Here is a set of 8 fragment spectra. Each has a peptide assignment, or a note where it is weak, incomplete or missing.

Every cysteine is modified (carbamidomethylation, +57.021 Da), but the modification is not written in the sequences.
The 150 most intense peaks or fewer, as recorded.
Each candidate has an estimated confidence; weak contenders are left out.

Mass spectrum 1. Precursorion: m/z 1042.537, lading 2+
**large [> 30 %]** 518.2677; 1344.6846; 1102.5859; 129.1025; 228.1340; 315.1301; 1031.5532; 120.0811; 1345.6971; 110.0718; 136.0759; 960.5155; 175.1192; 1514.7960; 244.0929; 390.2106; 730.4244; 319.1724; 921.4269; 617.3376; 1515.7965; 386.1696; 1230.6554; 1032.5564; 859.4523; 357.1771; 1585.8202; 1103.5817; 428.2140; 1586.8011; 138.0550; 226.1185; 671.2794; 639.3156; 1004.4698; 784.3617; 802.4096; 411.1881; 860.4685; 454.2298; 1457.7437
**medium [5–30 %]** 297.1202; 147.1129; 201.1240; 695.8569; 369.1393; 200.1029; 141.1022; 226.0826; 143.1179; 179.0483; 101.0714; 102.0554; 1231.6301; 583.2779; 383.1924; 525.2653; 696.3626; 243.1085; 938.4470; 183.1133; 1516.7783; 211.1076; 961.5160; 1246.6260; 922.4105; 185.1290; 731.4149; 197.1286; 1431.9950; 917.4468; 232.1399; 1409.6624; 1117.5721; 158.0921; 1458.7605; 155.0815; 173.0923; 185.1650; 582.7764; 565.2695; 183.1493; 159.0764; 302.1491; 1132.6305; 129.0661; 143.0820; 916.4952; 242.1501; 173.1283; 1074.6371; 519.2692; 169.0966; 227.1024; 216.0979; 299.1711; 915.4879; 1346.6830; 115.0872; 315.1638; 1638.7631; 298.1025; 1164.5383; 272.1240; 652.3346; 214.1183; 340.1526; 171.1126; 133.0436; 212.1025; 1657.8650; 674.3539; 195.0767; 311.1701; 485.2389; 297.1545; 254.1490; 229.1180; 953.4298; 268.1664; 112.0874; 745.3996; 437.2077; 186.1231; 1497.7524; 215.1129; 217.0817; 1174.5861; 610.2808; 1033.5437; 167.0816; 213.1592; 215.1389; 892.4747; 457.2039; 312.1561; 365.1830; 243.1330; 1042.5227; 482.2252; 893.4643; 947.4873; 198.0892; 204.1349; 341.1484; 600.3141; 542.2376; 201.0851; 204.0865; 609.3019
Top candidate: LNEAAAGLNQAATELVQASRG (prob. 99%)
Calculated mass: 2083.0658 Da
Matched intensity: 45%
Residues whose order the peaks leave open: L1-N2, G7-L8, R20-G21
Assigned peaks: [(232.14, "y2"), (319.17, "y3"), (390.21, "y4"), (518.27, "y5"), (617.34, "y6"), (730.42, "y7"), (859.45, "y8"), (960.52, "y9"), (1031.55, "y10"), (1102.59, "y11"), (1230.66, "y12"), (1344.68, "y13"), (1514.80, "y15"), (1585.82, "y16"), (228.13, "b2"), (357.18, "b3"), (428.21, "b4"), (215.11, "y2-NH3"), (302.15, "y3-NH3"), (600.31, "y6-NH3"), (1497.75, "y15-NH3"), (211.11, "b2-NH3"), (340.15, "b3-NH3"), (411.19, "b4-NH3"), (482.23, "b5-NH3"), (609.30, "b7-H2O"), (610.28, "b7-NH3"), (1033.54, "precursor-H2O^2"), (200.10, "int AAG"), (214.12, "int AAA"), (242.15, "int AGL"), (272.12, "int EAA"), (297.12, "int NEA-H2O"), (299.17, "int VQA"), (315.13, "int NEA"), (386.17, "int NEAA"), (101.07, "imm. Q"), (102.06, "imm. E"), (112.09, "imm. R-NH3"), (519.27, "y5+i"), (961.52, "y9+i"), (1032.56, "y10+i"), (1103.58, "y11+i"), (1345.70, "y13+i"), (1515.80, "y15+i")]

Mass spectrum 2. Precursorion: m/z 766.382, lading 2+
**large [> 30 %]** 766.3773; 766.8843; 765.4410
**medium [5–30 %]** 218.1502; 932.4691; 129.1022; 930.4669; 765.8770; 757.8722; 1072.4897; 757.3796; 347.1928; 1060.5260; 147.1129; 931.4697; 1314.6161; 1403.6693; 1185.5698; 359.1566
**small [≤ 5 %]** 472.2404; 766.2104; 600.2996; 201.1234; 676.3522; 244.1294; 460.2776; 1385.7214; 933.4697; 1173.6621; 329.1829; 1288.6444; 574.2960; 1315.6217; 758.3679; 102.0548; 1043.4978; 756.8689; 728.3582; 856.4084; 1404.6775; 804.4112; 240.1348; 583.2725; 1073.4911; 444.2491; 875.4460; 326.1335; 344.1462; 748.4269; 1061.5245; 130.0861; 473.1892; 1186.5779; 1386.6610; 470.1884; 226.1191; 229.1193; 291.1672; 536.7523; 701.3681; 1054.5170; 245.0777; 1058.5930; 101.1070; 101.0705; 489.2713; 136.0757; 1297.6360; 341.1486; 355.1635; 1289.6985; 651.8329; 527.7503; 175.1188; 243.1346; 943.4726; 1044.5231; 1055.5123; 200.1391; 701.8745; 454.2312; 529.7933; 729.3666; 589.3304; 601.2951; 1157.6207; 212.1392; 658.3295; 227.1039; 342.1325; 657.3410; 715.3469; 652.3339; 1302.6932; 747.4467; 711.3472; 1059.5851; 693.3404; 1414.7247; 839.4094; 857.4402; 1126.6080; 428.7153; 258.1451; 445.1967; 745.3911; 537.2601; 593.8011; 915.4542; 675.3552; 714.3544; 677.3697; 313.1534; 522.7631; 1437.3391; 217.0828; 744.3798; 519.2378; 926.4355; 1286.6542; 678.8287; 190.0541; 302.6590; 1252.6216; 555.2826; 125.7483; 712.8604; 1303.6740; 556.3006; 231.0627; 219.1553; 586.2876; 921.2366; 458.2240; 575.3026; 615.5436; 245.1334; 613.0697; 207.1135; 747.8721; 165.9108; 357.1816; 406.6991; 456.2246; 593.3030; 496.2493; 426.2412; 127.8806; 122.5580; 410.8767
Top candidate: KDDLQGAQSEIEAK (prob. 99%)
Calculated mass: 1530.7526 Da
Matched intensity: 39%
Residues whose order the peaks leave open: S9-E10
Assigned peaks: [(147.11, "y1"), (218.15, "y2"), (347.19, "y3"), (460.28, "y4"), (676.35, "y6"), (804.41, "y7"), (875.45, "y8"), (932.47, "y9"), (1060.53, "y10"), (1288.64, "y12"), (1403.67, "y13"), (244.13, "b2"), (359.16, "b3"), (472.24, "b4"), (600.30, "b5"), (728.36, "b7"), (856.41, "b8"), (428.72, "b8^2"), (1072.49, "b10"), (536.75, "b10^2"), (1185.57, "b11"), (1314.62, "b12"), (129.10, "y1-H2O"), (130.09, "y1-NH3"), (200.14, "y2-H2O"), (201.12, "y2-NH3"), (329.18, "y3-H2O"), (857.44, "y8-H2O"), (458.22, "y9-NH3^2"), (1043.50, "y10-NH3"), (226.12, "b2-H2O"), (227.10, "b2-NH3"), (341.15, "b3-H2O"), (342.13, "b3-NH3"), (454.23, "b4-H2O"), (583.27, "b5-NH3"), (527.75, "b10-H2O^2"), (101.11, "a1"), (444.25, "a4"), (757.38, "precursor-H2O^2"), (757.87, "precursor-NH3^2"), (217.08, "int SE"), (229.12, "int DL"), (231.06, "int DD"), (243.13, "int EI"), (344.15, "int DDL"), (101.07, "imm. Q"), (102.05, "imm. E"), (219.16, "y2+i"), (245.13, "b2+i"), (729.37, "b7+i"), (758.37, "precursor-NH3^2+i"), (933.47, "y9+i"), (1061.52, "y10+i"), (1073.49, "b10+i"), (1186.58, "b11+i"), (1315.62, "b12+i"), (1404.68, "y13+i")]

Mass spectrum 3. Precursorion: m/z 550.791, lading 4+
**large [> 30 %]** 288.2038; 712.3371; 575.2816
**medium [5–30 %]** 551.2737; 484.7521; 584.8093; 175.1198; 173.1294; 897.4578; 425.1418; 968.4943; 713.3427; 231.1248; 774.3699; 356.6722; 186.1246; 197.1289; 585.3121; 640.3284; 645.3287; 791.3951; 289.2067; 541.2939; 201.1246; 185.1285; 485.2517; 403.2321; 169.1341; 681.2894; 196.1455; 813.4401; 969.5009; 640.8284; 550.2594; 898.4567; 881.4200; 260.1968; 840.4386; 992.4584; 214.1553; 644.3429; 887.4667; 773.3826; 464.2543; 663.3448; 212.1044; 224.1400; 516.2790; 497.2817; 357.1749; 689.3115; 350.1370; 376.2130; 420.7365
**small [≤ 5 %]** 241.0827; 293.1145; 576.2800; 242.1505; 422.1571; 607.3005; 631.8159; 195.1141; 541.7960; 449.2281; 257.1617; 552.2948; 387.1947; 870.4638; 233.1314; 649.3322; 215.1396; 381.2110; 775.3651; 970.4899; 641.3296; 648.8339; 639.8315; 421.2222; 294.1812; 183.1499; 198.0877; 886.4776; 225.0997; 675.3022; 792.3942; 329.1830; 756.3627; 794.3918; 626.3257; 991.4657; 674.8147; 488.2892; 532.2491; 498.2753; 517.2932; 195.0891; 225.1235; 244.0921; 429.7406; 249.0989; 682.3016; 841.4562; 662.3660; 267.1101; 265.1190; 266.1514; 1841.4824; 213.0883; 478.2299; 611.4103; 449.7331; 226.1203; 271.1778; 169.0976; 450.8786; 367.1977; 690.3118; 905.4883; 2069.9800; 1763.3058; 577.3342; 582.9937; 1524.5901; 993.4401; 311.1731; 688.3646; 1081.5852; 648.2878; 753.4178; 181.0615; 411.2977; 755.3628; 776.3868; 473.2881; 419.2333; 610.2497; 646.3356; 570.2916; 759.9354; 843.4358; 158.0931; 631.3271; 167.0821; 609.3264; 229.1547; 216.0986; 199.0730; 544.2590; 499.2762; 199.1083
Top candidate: QIKYEELQSLAGKHGDDLR (prob. 99%)
Calculated mass: 2199.1284 Da
Matched intensity: 65%
Residues whose order the peaks leave open: Q1-I2, K3-E6, G15-D16
Assigned peaks: [(175.12, "y1"), (288.20, "y2"), (403.23, "y3"), (575.28, "y5"), (712.34, "y6"), (356.67, "y6^2"), (840.44, "y7"), (897.46, "y8"), (449.23, "y8^2"), (968.49, "y9"), (484.75, "y9^2"), (1081.59, "y10"), (541.29, "y10^2"), (584.81, "y11^2"), (648.83, "y12^2"), (242.15, "b2"), (791.40, "b6"), (813.44, "b14^2"), (158.09, "y1-NH3"), (271.18, "y2-NH3"), (639.83, "y12-H2O^2"), (640.33, "y12-NH3^2"), (224.14, "b2-H2O"), (225.12, "b2-NH3"), (516.28, "b4-NH3"), (644.34, "b5-H2O"), (645.33, "b5-NH3"), (773.38, "b6-H2O"), (774.37, "b6-NH3"), (387.19, "b6-H2O^2"), (886.48, "b7-H2O"), (214.16, "a2"), (173.13, "int SL-CO"), (185.13, "int LA"), (186.12, "int GK"), (195.09, "int HG"), (198.09, "int QS-H2O"), (201.12, "int SL"), (216.10, "int QS"), (257.16, "int AGK"), (265.12, "int YE-CO"), (293.11, "int YE"), (311.17, "int LQS-H2O"), (329.18, "int LQS"), (422.16, "int YEE"), (425.14, "int HGDD"), (289.21, "y2+i"), (357.17, "y6^2+i"), (449.73, "y8^2+i"), (485.25, "y9^2+i"), (541.80, "y10^2+i"), (576.28, "y5+i"), (585.31, "y11^2+i"), (640.83, "y12-NH3^2+i"), (641.33, "y12-NH3^2+2i"), (646.34, "b5-NH3+i"), (649.33, "y12^2+i"), (713.34, "y6+i"), (792.39, "b6+i"), (898.46, "y8+i"), (969.50, "y9+i")]

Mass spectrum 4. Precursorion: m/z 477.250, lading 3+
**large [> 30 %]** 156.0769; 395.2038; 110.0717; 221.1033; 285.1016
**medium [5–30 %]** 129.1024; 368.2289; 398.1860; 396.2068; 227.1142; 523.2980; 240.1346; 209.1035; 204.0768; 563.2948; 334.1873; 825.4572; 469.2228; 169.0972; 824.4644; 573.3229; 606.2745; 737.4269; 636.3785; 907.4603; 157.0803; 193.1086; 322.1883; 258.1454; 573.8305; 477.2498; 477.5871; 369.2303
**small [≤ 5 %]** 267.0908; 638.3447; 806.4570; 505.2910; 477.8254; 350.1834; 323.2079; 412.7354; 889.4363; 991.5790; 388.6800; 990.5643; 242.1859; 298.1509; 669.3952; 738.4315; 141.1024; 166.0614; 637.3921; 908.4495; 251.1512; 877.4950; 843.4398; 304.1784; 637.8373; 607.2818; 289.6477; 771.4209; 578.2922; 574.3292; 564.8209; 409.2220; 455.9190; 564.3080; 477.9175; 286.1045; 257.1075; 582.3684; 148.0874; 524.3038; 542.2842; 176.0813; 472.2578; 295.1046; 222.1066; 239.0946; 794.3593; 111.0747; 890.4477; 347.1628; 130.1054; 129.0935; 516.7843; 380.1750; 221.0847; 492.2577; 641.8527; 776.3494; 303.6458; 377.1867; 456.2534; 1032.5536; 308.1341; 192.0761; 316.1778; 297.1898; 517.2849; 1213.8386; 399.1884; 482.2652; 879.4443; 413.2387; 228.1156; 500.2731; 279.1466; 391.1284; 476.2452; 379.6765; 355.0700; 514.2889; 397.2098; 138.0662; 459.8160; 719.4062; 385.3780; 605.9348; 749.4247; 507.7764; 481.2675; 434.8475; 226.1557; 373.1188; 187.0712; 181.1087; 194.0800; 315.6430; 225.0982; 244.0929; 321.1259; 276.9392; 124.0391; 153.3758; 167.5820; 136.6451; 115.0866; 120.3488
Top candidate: M[+15.9949]HLAHSTLKPAAH (prob. 99%)
Calculated mass: 1428.7296 Da
Matched intensity: 76%
Residues whose order the peaks leave open: none
Assigned peaks: [(156.08, "y1"), (227.11, "y2"), (298.15, "y3"), (395.20, "y4"), (523.30, "y5"), (636.38, "y6"), (737.43, "y7"), (824.46, "y8"), (412.74, "y8^2"), (481.27, "y9^2"), (1032.55, "y10"), (516.78, "y10^2"), (573.32, "y11^2"), (641.85, "y12^2"), (285.10, "b2"), (398.19, "b3"), (469.22, "b4"), (606.27, "b5"), (303.65, "b5^2"), (347.16, "b6^2"), (794.36, "b7"), (907.46, "b8"), (637.84, "b12^2"), (138.07, "y1-H2O"), (209.10, "y2-H2O"), (806.46, "y8-H2O"), (472.26, "y9-H2O^2"), (507.78, "y10-H2O^2"), (564.82, "y11-NH3^2"), (221.10, "b2-CH4SO"), (267.09, "b2-H2O"), (334.19, "b3-CH4SO"), (380.18, "b3-H2O"), (542.28, "b5-CH4SO"), (776.35, "b7-H2O"), (388.68, "b7-H2O^2"), (889.44, "b8-H2O"), (257.11, "a2"), (455.92, "precursor-CH4SO^3"), (477.25, "precursor^3"), (141.10, "int PA-CO"), (169.10, "int PA"), (225.10, "int HS"), (226.16, "int KP"), (240.13, "int PAA"), (242.19, "int LK"), (251.15, "int HL"), (297.19, "int KPA"), (322.19, "int HLA"), (368.23, "int KPAA"), (409.22, "int LAHS"), (110.07, "imm. H"), (111.07, "imm. H+i"), (157.08, "y1+i"), (222.11, "b2-CH4SO+i"), (228.12, "y2+i"), (286.10, "b2+i"), (369.23, "int KPAA+i"), (396.21, "y4+i"), (397.21, "y4+2i"), (399.19, "b3+i"), (413.24, "y8^2+i"), (456.25, "precursor-CH4SO^3+i"), (477.59, "precursor^3+i"), (477.92, "precursor^3+2i"), (517.28, "y10^2+i"), (524.30, "y5+i"), (607.28, "b5+i"), (738.43, "y7+i"), (890.45, "b8-H2O+i")]

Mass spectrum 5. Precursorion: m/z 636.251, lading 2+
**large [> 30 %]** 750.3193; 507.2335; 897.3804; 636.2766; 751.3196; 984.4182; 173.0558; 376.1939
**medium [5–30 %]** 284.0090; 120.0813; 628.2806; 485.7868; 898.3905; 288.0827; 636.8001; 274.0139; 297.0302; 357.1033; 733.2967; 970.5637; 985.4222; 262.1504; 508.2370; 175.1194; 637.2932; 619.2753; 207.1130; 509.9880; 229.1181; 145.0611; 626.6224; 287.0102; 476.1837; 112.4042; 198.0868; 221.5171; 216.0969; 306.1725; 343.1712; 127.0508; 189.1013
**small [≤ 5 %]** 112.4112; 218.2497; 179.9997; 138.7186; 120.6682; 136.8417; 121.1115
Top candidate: DGDSFNEMNSR (prob. 99%)
Calculated mass: 1270.4884 Da
Matched intensity: 61%
Residues whose order the peaks leave open: D1-G2, N6-E7
Assigned peaks: [(175.12, "y1"), (262.15, "y2"), (376.19, "y3"), (507.23, "y4"), (750.32, "y6"), (897.38, "y7"), (984.42, "y8"), (173.06, "b2"), (288.08, "b3"), (733.30, "y6-NH3"), (357.10, "b4-H2O"), (145.06, "a2"), (120.08, "imm. F"), (508.24, "y4+i"), (751.32, "y6+i"), (898.39, "y7+i"), (985.42, "y8+i")]

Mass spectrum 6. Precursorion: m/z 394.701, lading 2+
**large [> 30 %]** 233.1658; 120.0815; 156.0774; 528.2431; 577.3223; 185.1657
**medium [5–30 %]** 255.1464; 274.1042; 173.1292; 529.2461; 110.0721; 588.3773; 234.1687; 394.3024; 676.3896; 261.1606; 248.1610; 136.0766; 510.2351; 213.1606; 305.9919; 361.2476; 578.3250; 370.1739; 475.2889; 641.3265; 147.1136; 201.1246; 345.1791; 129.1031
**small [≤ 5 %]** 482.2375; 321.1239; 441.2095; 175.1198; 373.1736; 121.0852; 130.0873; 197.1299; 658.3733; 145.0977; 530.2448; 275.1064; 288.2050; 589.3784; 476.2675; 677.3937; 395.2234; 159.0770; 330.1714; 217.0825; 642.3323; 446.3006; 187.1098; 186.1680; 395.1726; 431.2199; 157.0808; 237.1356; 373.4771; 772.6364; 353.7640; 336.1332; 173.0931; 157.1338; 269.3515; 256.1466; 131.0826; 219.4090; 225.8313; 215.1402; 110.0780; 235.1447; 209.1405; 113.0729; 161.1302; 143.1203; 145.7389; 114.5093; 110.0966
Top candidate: FISADVH (prob. 99%)
Calculated mass: 787.3865 Da
Matched intensity: 66%
Residues whose order the peaks leave open: none
Assigned peaks: [(156.08, "y1"), (255.15, "y2"), (370.17, "y3"), (441.21, "y4"), (528.24, "y5"), (641.33, "y6"), (261.16, "b2"), (237.14, "y2-H2O"), (510.24, "y5-H2O"), (233.17, "a2"), (131.08, "int SA-CO"), (159.08, "int SA"), (173.13, "int IS-CO"), (201.12, "int IS"), (274.10, "int SAD"), (373.17, "int SADV"), (110.07, "imm. H"), (120.08, "imm. F"), (121.09, "imm. F+i"), (157.08, "y1+i"), (234.17, "a2+i"), (275.11, "int SAD+i"), (529.25, "y5+i"), (530.24, "y5+2i"), (642.33, "y6+i")]

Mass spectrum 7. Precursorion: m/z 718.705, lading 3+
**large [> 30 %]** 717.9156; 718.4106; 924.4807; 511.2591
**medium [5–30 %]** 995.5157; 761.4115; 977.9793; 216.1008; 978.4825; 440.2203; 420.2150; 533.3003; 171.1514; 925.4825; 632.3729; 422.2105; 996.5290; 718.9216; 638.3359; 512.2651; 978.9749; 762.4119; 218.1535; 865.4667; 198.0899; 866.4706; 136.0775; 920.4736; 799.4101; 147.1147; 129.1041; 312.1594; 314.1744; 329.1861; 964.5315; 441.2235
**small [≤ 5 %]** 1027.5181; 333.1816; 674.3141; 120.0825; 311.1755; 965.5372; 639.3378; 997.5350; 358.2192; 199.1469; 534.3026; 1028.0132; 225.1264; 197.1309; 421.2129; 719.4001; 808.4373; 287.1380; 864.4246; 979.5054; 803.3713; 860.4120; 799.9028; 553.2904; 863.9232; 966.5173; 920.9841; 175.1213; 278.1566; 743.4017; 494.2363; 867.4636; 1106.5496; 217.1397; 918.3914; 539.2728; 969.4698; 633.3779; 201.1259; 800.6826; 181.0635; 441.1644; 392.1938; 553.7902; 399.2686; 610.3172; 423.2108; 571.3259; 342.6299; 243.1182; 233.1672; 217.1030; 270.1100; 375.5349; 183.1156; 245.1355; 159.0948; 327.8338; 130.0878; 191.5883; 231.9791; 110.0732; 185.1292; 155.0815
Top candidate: [+43.0058]-ERKFKQVAEAYEVLSDAK (prob. 65%) / ERKFK[+43.0058]QVAEAYEVLSDAK (prob. 15%) / ERK[+43.0058]FKQVAEAYEVLSDAK (prob. 10%)
Assigned peaks, taking the likeliest candidate: [(147.11, "y1"), (218.15, "y2"), (333.18, "y3"), (420.22, "y4"), (533.30, "y5"), (632.37, "y6"), (761.41, "y7"), (924.48, "y8"), (995.52, "y9"), (129.10, "y1-H2O"), (130.09, "y1-NH3"), (201.13, "y2-NH3"), (743.40, "y7-H2O"), (1106.55, "y10-H2O"), (120.08, "imm. F"), (136.08, "imm. Y"), (534.30, "y5+i"), (633.38, "y6+i"), (762.41, "y7+i"), (925.48, "y8+i")]

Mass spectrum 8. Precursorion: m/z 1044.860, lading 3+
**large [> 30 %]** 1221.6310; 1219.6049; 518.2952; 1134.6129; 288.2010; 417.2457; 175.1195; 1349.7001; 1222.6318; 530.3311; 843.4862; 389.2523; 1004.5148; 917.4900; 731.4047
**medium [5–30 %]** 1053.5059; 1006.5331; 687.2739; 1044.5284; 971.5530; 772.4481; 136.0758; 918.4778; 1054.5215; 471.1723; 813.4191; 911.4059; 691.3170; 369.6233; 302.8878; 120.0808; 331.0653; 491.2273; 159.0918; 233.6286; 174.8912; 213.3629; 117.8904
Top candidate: [-17.0265]-QTEELNKQVVSSSEQLQSYQAEIIELR (prob. 90%)
Calculated mass: 3131.5623 Da
Matched intensity: 48%
Residues whose order the peaks leave open: Q1-E4, L5-V9, V10-L16, E22-I23
Assigned peaks: [(175.12, "y1"), (288.20, "y2"), (417.25, "y3"), (530.33, "y4"), (772.45, "y6"), (843.49, "y7"), (971.55, "y8"), (1134.61, "y9"), (1221.63, "y10"), (1349.70, "y11"), (471.17, "b4"), (1053.51, "b9"), (136.08, "imm. Y"), (1222.63, "y10+i")]

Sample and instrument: The sample under study is from Homo sapiens. Peptide fragmentation: HCD.